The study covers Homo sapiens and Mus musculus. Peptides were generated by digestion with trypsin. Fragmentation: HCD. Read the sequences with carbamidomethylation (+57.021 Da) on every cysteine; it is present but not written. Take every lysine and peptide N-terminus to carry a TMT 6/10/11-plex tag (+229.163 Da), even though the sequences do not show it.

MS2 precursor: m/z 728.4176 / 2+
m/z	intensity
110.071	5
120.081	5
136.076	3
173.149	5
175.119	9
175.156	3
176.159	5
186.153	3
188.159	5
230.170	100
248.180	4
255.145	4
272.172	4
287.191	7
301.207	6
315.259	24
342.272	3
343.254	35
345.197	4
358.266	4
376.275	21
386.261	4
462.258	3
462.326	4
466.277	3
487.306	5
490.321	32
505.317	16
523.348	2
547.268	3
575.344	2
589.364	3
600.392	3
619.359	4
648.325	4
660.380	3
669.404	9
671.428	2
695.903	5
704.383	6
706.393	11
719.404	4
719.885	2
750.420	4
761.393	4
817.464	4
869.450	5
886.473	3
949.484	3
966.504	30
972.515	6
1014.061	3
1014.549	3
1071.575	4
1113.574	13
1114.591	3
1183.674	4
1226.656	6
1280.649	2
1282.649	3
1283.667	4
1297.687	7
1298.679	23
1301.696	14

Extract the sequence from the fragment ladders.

Taking the precursor at m/z 728.4176 with its charge of 2+, we get a neutral mass of 1454.821 Da.

The y series is read from the C-terminus and starts from water plus a proton (19.018):
y1 376.275: +357.257 = K(+229.16)
y3 619.359: +243.084 = a gap (could be D + Q, or E + N, or G + W, in either order)
y4 706.393: +87.034 = S
y5 869.450: +163.057 = Y
y7 1113.574: +244.124 = a gap (could be F + P, or L/I + M, in either order)
Remainder from the last y ion to MH+: 342.25 = L/I with the terminal +229.16

Take a proton (1.007) as the start and read the b series from the N-terminus:
b1 343.254: +342.247 = L/I with the terminal +229.16
b2 490.321: +147.067 = F
b 966.504: +476.183 = an unresolved gap
From the end of the b ladder to the whole peptide (MH+, less water): 471.31 = a gap (could be K(+229.16) + N, in either order)

Across the two ladders, b 490.321 to the complement of y 869.450: 97.06 = P
Across the two ladders, b 966.504 to the complement of y 619.359: 129.03 = E
Across the two ladders, b 966.504 to the complement of y 376.275: 114.06 = N

The assignment is IFPYSENK, and calculation gives its mass as 1454.818 Da. The masses do not tell L from I, so that choice is not read from the ladders.

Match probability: 0.99
Matched peaks: 376.28 y_1, 619.36 y_3, 706.39 y_4, 869.45 y_5, 1113.57 y_7, 343.25 b_1, 490.32 b_2, 966.50 b_6, 358.27 y_1-H2O, 949.48 y_6-NH3, 315.26 a_1, 462.33 a_2, 719.40 precursor-H2O(2+), 120.08 immonium F, 136.08 immonium Y, 230.17 cleaved tag